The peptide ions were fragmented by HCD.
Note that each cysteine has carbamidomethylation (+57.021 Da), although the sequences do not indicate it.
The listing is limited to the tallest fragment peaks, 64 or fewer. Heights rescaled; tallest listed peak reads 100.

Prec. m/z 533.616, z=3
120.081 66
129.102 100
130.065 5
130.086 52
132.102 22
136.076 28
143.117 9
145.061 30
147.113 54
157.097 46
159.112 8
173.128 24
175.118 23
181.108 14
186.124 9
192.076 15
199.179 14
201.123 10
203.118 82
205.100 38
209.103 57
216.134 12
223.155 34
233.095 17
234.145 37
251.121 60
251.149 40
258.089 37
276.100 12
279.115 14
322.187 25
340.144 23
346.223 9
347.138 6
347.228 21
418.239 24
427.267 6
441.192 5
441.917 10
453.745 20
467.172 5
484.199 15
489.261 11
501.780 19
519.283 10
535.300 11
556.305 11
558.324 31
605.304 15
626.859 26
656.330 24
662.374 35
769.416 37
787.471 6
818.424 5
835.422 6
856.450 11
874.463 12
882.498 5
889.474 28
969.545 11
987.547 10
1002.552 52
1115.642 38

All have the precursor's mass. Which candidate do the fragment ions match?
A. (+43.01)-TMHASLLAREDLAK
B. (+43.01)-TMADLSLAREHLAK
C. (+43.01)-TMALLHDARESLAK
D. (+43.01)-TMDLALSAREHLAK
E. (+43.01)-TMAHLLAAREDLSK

E, i.e. (+43.01)-TMAHLLAAREDLSK.

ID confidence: almost certain
Fragment assignments: 129.102 (y1-H2O) | 130.086 (y1-NH3) | 145.061 (b1) | 147.113 (y1) | 216.134 (y2-H2O) | 234.145 (y2) | 258.089 (b2-H2O) | 276.100 (b2) | 322.187 (int(AHL)) | 340.144 (int(MAH)) | 347.138 (b3) | 347.228 (y3) | 418.239 (y11+++) | 441.917 (y12+++) | 484.199 (b4) | 501.780 (y9++) | 558.324 (y10++) | 626.859 (y11++) | 662.374 (y12++) | 818.424 (y7) | 889.474 (y8) | 1002.552 (y9) | 1115.642 (y10)